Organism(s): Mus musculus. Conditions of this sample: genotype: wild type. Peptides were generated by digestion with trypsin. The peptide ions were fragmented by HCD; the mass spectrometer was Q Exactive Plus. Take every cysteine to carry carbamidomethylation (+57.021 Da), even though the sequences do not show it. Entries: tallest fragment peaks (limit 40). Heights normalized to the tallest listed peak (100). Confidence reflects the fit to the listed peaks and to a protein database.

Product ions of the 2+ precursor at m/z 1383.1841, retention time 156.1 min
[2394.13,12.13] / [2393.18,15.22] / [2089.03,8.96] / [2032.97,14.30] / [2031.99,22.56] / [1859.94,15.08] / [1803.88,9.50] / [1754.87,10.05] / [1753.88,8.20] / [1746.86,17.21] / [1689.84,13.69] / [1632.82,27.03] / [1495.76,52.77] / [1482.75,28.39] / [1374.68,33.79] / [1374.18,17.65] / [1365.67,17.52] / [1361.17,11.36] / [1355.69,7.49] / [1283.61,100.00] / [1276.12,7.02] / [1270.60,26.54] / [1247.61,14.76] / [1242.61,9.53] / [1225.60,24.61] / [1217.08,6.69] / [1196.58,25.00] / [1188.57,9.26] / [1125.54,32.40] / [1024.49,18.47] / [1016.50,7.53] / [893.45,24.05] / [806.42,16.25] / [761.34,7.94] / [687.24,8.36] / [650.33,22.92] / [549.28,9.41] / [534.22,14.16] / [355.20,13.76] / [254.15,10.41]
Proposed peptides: unassigned
Measured neutral mass: 2764.354 Da